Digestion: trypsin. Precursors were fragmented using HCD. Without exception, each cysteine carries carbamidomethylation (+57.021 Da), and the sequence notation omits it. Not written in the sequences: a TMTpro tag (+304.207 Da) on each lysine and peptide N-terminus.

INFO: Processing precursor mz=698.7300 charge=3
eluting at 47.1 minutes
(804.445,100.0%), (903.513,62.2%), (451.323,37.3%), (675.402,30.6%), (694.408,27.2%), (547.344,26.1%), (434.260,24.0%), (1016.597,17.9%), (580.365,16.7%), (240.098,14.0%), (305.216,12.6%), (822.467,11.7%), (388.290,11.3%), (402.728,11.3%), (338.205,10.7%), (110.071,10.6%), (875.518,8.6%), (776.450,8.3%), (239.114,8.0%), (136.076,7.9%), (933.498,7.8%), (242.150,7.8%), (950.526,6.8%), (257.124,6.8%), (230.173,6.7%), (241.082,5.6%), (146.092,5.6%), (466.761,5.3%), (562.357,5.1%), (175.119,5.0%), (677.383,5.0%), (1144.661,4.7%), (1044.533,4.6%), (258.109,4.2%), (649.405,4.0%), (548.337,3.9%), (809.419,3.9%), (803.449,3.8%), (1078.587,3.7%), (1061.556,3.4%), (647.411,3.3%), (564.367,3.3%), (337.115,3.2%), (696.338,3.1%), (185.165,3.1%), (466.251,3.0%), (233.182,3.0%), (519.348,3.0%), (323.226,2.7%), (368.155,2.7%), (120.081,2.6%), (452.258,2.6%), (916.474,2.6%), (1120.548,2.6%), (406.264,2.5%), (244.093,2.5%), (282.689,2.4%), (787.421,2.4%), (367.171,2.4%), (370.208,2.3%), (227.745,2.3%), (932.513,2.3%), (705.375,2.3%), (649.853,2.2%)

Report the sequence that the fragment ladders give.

In neutral form, the 3+ precursor at m/z 698.7300 has a mass of 2093.168 Da.

y ions: C-terminus first, starting mass water plus a proton (19.018):
y1 451.323: +432.305 = K(+304.21)
y2 580.365: +129.042 = E
y3 694.408: +114.043 = N
y4 822.467: +128.059 = Q
y5 950.526: +128.059 = Q
y6 1078.587: +128.061 = Q
Between the last y ion and the whole peptide (MH+): 1015.59 = a stretch of undetermined residues

From the N-terminus, the b series, with one proton (1.007) as its origin:
b1 434.260: +433.253 = E with the terminal +304.21
b2 547.344: +113.084 = L/I
b3 675.402: +128.058 = Q
b4 804.445: +129.043 = E
b5 903.513: +99.068 = V
b6 1016.597: +113.084 = L/I
b7 1144.661: +128.064 = Q

The matching sequence is ELQEVIQQQNEK, which has a calculated mass of 2093.161 Da. The masses do not tell L from I, so that choice is not read from the ladders.

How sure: 99%
Peak annotations:
  804.445 b4
  903.513 b5
  451.323 y1
  675.402 b3
  694.408 y3
  547.344 b2
  434.260 b1
  1016.597 b6
  580.365 y2
  240.098 int QE-H2O
  305.216 cleaved tag
  822.467 y4
  402.728 y4-H2O 2+
  875.518 a5
  776.450 a4
  933.498 y5-NH3
  242.150 int LQ
  950.526 y5
  257.124 int QQ
  466.761 y5-H2O 2+
  562.357 y2-H2O
  677.383 y3-NH3
  1144.661 b7
  258.109 int QE
  1078.587 y6
  1061.556 y6-NH3
  647.411 a3
  519.348 a2
  406.264 a1
  244.093 int NE
  787.421 b4-NH3
  370.208 int IQQ
  932.513 y5-H2O